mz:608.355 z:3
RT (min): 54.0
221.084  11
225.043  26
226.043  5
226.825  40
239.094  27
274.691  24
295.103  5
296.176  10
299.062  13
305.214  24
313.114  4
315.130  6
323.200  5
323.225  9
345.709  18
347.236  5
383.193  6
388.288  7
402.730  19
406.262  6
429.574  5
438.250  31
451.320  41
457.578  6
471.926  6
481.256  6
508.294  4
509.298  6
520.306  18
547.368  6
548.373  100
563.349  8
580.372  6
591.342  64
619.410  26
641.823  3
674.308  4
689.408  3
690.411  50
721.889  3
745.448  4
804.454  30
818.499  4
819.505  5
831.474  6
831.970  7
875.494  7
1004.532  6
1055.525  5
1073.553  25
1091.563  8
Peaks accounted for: 451.320 -> y1, 548.373 -> y2, 274.691 -> y2++, 619.410 -> y3, 406.262 -> b1, 520.306 -> b2, 591.342 -> b3, 690.411 -> b4, 804.454 -> b5, 875.494 -> b6, 1004.532 -> b7, 1091.563 -> b8, 1073.553 -> b8-H2O, 563.349 -> a3, 315.130 -> internal-NAE, 305.214 -> intact tag
Candidates, best first: {"[TMTpro]-TNAVNAESIAPK[TMTpro]": "99%"}
Modified residues: a TMTpro tag on the N-terminus and a TMTpro tag on K12 | Intensity explained: 57% | Bond coverage: 11 of 11 | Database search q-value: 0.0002 | Protein match: Trypsin (Bd2630, Q6MJY6) | Residues: 86-97 | Measured neutral mass: 1822.043 Da

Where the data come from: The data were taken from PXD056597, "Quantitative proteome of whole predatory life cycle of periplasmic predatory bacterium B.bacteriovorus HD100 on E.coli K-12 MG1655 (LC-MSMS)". Sample from Bdellovibrio bacteriovorus HD100. Sample details: strain: HD100 and K-12 MG1655; material: cell pellet; genotype: wild type; medium: Ca/HEPES buffer. The enzyme used for digestion was trypsin. Spectra from Orbitrap Fusion Lumos.